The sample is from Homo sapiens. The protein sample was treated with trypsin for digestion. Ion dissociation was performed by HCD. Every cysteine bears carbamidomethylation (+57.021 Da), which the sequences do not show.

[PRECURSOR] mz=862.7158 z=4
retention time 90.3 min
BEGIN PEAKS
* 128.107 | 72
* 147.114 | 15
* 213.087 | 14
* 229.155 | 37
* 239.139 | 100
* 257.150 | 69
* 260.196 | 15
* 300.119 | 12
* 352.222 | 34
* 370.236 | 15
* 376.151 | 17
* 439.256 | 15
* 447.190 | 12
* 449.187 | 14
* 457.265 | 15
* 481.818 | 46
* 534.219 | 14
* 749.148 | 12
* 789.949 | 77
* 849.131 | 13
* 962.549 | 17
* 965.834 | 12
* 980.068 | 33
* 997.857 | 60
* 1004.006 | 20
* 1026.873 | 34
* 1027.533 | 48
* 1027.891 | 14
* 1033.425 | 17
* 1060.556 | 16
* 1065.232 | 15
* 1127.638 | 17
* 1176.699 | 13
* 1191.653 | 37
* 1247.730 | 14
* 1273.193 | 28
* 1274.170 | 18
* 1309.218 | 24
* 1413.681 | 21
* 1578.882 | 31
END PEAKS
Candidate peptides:
1. (+42.01)-LTISPDYAYGATGHPGIIPPHATLVFDVELLK	0.90
Mass error: +6.2 ppm
Intensity explained: 74%
Bond coverage: 13 of 31
Neutral mass: 3446.834 Da
Fragment ions: 147.11 = y1; 260.20 = y2; 962.55 = y8; 1176.70 = y10; 1247.73 = y11; 1578.88 = y14; 789.95 = y14++; 980.07 = y18++; 1127.64 = y21++; 1191.65 = y23++; 1273.19 = y24++; 849.13 = y24+++; 997.86 = y28+++; 1026.87 = y29+++; 257.15 = b2; 370.24 = b3; 457.27 = b4; 239.14 = b2-H2O; 352.22 = b3-H2O; 439.26 = b4-H2O; 128.11 = a1; 229.16 = a2; 213.09 = PD internal; 300.12 = SPD internal; 376.15 = PDY internal; 447.19 = PDYA internal